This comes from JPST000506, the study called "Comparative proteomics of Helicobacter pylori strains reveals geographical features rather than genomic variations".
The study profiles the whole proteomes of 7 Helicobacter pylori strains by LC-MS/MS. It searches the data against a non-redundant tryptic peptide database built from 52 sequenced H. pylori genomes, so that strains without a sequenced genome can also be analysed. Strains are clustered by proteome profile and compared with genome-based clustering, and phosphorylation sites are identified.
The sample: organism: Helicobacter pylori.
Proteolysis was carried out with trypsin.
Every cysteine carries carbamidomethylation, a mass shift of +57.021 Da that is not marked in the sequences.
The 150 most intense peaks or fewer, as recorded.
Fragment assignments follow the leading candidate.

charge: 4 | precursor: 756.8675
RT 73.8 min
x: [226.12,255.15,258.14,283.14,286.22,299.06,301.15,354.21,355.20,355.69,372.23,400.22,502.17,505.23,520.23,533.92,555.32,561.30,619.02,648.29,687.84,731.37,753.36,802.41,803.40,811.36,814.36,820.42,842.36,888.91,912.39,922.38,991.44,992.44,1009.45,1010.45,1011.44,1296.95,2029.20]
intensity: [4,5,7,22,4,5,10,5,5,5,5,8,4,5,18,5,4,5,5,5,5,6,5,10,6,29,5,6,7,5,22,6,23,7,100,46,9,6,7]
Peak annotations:
| m/z | ion |
|---|---|
| 1009.45 | y_8 |
| 1010.45 | y_8 isotope |
| 811.36 | y_6 |
| 991.44 | y_8-H2O |
| 283.14 | b_4-H2O |
| 912.39 | y_7 |
| 520.23 | y_4 |
| 301.15 | b_4 |
| 802.41 | b_9-H2O |
| 400.22 | b_5 |
| 992.44 | y_8-H2O isotope |
| 258.14 | y_2-H2O |
| 731.37 | b_8-H2O |
| 820.42 | b_9 |
| 648.29 | y_5 |
| 372.23 | a_5 |
| 505.23 | y_8++ |
Best match: VGGSVFTTAIQICTHLGCIPTYQDEEK (prob. 90%)
Modified residues: only the fixed ones
Chemical formula: C131H206N34O44S2
Theoretical neutral mass: 3023.4369 Da
Error: +1.3 ppm
Explained intensity: 74%
Bond coverage: 8 of 26
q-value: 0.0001
Species: Helicobacter pylori
Measured neutral mass: 3023.441 Da